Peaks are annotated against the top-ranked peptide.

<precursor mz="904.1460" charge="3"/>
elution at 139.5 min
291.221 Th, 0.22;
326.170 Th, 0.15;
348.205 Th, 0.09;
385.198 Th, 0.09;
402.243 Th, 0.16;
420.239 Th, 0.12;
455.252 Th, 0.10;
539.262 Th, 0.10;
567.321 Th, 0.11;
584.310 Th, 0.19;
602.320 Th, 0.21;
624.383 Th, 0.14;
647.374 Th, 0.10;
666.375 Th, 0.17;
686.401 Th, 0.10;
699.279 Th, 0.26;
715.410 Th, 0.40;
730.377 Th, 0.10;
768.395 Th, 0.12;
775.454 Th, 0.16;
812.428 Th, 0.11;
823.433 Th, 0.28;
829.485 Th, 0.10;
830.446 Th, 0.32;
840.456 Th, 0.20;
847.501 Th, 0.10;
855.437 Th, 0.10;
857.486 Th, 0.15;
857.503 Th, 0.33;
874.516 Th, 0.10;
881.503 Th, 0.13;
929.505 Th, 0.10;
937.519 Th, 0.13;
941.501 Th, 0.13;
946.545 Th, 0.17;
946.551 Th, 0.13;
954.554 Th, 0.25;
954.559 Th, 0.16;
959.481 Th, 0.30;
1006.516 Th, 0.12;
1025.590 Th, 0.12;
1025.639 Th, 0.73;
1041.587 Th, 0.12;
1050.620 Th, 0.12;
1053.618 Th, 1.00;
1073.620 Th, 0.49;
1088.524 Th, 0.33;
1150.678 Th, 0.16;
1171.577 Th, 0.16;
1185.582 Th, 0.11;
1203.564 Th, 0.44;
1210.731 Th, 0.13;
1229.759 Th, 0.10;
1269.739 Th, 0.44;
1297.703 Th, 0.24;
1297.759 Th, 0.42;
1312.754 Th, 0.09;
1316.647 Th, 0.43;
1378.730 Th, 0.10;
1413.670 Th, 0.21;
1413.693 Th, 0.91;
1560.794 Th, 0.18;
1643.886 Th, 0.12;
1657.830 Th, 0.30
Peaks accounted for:
m/z 402.243: y3+
m/z 602.320: y5+
m/z 715.410: y6+
m/z 830.446: y7+
m/z 959.481: y8+
m/z 1088.524: y9+
m/z 1203.564: y10+
m/z 1316.647: y11+
m/z 1413.693: y12+
m/z 1657.830: y14+
m/z 857.503: b6+
m/z 954.554: b7+
m/z 1053.618: b8+
m/z 1150.678: b9+
m/z 1297.759: b10+
m/z 584.310: y5-H2O+
m/z 812.428: y7-H2O+
m/z 624.383: b4-NH3+
m/z 840.456: b6-NH3+
m/z 420.239: b6-H2O++
m/z 937.519: b7-NH3+
m/z 567.321: b9-NH3++
m/z 326.170: int. EPV
Call: (+144.10)-ILNRSEPVPFPLDEEDIAENLR
Confidence: 99%
Elemental formula: C117[13C]3H192N31[15N]O39 | Theoretical neutral mass: 2709.4095 Da | Error: +2.4 ppm | Intensity explained: 51% | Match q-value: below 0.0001

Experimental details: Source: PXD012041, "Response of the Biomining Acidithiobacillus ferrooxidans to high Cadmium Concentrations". Organism(s): Acidithiobacillus ferrooxidans ATCC 53993. Enzyme used for proteolysis: trypsin. For these measurements the instrument was TripleTOF 5600.